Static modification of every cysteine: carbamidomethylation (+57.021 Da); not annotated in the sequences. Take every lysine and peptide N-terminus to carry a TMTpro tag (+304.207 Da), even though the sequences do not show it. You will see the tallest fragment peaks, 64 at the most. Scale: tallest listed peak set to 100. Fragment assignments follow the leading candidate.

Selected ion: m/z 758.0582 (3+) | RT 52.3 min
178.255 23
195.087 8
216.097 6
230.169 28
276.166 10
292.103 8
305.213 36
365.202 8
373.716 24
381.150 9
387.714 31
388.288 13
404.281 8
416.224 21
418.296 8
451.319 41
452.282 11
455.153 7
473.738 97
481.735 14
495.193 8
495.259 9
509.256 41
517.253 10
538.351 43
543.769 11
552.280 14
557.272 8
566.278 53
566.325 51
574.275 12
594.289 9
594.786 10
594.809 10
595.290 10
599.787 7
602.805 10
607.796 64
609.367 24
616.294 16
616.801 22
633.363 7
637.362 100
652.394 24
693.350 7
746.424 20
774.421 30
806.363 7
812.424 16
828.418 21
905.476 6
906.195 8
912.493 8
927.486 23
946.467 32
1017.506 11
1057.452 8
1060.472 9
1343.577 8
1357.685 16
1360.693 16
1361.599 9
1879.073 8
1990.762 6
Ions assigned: none
Interpretation: no confident match
Precursor neutral mass: 2271.153 Da

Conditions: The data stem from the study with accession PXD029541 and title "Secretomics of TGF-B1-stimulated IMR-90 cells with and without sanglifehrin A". The sample material stems from Homo sapiens. Experimental condition: strain: IMR-90; material: lung fibroblast culture supernatant (secretome); method: TMT multiplexed, Orbitrap Fusion Lumos; extract: tryptic peptides. Digestion of the proteins employed trypsin.